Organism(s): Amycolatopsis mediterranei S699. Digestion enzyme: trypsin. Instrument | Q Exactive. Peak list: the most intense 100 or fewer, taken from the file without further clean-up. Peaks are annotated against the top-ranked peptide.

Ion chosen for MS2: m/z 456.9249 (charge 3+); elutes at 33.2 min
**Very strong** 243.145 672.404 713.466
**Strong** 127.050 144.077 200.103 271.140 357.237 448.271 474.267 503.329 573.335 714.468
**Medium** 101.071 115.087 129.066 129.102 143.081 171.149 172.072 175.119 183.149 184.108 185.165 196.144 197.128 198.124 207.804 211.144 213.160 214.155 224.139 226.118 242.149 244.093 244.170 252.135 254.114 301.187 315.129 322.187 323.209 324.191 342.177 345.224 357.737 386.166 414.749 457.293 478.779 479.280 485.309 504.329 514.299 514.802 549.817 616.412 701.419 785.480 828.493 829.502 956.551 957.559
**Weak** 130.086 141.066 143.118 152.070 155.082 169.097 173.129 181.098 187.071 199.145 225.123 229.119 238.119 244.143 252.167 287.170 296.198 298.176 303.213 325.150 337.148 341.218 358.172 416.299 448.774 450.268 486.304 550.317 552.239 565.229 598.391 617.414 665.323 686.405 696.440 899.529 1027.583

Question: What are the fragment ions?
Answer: 175.119 y1 +R | 303.213 y2 +K | 416.299 y3 +L | 503.329 y4 +S | 252.167 y4^2 | 616.412 y5 +I | 713.466 y6 +P | 357.237 y6^2 | 828.493 y7 +D | 414.749 y7^2 | 899.529 y8 +A | 450.268 y8^2 | 956.551 y9 +G | 478.779 y9^2 | 1027.583 y10 +A | 514.299 y10^2 | 549.817 y11^2 +A | 172.072 b1 +[+57.0215]-N | 271.140 b2 +V | 342.177 b3 +A | 486.304 y4-NH3 | 696.440 y6-NH3 | 254.114 b2-NH3 | 325.150 b3-NH3 | 144.077 a1 | 243.145 a2 | 101.071 internal-AG-CO | 115.087 internal-AA-CO | 129.066 internal-AG | 143.081 internal-AA | 183.149 internal-PI-CO | 187.071 internal-AD | 200.103 internal-AAG | 211.144 internal-PI | 242.149 internal-VAA | 244.093 internal-GAD | 298.176 internal-PIS | 315.129 internal-AGAD | 357.737 y6^2 13C | 479.280 y9^2 13C | 504.329 y4 13C | 514.802 y10^2 13C | 550.317 y11^2 13C | 617.414 y5 13C | 714.468 y6 13C | 829.502 y7 13C | 957.559 y9 13C

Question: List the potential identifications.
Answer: [+57.0215]-NVAAGADPISLKR (confidence 85%)